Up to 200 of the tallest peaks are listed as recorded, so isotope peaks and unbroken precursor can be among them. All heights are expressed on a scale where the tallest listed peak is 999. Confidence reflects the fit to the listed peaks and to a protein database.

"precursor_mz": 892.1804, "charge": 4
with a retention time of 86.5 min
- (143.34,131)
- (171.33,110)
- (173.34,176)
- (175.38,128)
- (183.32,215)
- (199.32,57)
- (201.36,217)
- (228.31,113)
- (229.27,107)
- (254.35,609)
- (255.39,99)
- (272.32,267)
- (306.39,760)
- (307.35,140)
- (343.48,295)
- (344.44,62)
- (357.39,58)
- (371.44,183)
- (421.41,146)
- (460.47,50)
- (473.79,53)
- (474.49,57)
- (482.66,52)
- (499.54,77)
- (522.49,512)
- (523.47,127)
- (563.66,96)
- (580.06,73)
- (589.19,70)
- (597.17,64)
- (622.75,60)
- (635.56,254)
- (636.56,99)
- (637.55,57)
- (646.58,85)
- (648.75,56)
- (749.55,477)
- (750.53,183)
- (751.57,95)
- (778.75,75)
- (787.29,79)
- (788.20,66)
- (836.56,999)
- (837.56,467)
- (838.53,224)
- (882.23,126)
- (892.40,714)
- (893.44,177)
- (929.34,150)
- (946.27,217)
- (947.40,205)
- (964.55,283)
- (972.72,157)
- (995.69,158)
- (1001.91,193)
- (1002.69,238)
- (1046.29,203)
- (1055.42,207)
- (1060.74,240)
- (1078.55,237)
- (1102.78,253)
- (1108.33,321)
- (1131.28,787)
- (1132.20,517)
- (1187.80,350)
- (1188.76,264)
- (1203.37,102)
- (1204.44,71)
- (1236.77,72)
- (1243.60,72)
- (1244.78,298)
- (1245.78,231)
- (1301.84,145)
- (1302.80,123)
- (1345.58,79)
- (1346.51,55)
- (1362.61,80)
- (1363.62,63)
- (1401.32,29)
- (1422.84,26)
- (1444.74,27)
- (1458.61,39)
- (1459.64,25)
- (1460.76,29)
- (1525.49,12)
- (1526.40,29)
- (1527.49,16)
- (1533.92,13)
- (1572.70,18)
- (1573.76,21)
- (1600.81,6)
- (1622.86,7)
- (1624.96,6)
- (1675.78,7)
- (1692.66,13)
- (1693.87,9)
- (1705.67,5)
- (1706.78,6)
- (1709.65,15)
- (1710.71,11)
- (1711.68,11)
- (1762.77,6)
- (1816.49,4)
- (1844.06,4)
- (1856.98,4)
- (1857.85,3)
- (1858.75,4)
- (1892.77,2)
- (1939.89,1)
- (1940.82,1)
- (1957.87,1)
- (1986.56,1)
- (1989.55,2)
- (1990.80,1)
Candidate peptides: {"LSAVQFMLNNHTSEHFSFLGINNQSNLTDMR": "99%"}
Calculated monoisotopic mass: 3564.6878 Da
Share of listed intensity explained: 60%
Backbone bonds with an ion: 20 of 30
From protein: Exportin-7 (XPO7, Q9UIA9)
Location: 633-663
Species: Homo sapiens
Fragment matches: 173.34 = a2, 175.38 = y1, 183.32 = b2-18, 201.36 = b2, 254.35 = b3-18, 272.32 = b3, 306.39 = y2, 343.48 = a4, 371.44 = b4, 421.41 = y3, 499.54 = b5, 522.49 = y4, 523.47 = y4+i, 597.17 = y10^2, 635.56 = y5, 636.56 = y5+i, 646.58 = b6, 749.55 = y6, 750.53 = y6+i, 787.29 = b14^2, 836.56 = y7, 837.56 = y7+i, 929.34 = y16^2 or b16^2, 964.55 = y8, 972.72 = b17^2, 1046.29 = b18^2, 1060.74 = y9-18, 1078.55 = y9, 1102.78 = b19^2, 1131.28 = b20^2, 1187.80 = b21^2, 1244.78 = b22^2, 1301.84 = b23^2, 1362.61 = y12, 1363.62 = y12+i, 1460.76 = y25^2, 1573.76 = b28^2

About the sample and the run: Material from Homo sapiens was analysed. The study asks whether the two splice isoforms of CDC42, the ubiquitous (CDC42u) and the brain isoform (CDC42b), bind different partners. GFP-tagged constitutively active forms of each isoform, and a GFP-only control, were expressed in HEK cells and pulled down with GFP-Trap beads. Co-precipitated proteins were identified by LC-MS/MS with 4 replicates per condition. Enzymatic digestion was performed using trypsin. Fragment spectra were generated by HCD and measured on Orbitrap Fusion. MS2 resolution: low (0.5 m/z tolerance).